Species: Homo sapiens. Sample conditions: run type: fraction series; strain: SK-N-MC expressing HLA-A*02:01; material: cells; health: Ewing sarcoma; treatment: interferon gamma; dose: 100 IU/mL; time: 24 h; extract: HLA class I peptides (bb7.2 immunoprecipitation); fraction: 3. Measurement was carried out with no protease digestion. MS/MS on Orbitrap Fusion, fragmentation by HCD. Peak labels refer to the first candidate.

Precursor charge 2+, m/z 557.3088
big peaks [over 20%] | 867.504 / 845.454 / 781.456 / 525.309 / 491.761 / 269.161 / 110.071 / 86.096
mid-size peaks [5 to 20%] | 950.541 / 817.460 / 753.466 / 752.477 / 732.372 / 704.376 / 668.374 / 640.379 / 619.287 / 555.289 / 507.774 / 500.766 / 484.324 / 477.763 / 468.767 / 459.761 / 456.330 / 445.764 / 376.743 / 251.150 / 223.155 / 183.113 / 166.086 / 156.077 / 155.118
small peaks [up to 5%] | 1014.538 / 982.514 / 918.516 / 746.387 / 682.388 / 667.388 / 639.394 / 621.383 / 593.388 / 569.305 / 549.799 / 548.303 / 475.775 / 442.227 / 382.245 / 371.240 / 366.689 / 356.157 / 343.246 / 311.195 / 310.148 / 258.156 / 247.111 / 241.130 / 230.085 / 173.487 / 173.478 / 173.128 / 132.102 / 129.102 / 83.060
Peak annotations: immonium L/I (86.096), immonium H (110.071), y(1) (132.102), b(2)-CH4SO (183.113), b(2) (247.111), y(2)-H2O (251.150), int(TR) (258.156), y(2) (269.161), b(5)^2 (310.148), b(6)^2 (366.689), int(TRI) (371.240), y(6)^2 (376.743), y(3) (382.245), y(8)-CH4SO^2 (475.775), int(TRIL) (484.324), b(8)^2 (491.761), y(8)^2 (507.774), p-CH4SO^2 (525.309), p-H2O^2 (548.303), b(5)-CH4SO (555.289), b(5) (619.287), b(6)-CH4SO (668.374), a(6) (704.376), b(6) (732.372), y(6) (752.477), b(7)-CH4SO (781.456), a(7) (817.460), b(7) (845.454), y(7) (867.504), b(8)-CH4SO (918.516), y(8)-CH4SO (950.541), b(8) (982.514), y(8) (1014.538)
Candidate: VM(ox)DTRILHI
Probability correct: 0.99
PTMs: oxidation on M2
Molecular formula: C48H84N14O14S
Theoretical neutral mass: 1112.6012 Da
Explained intensity: 73%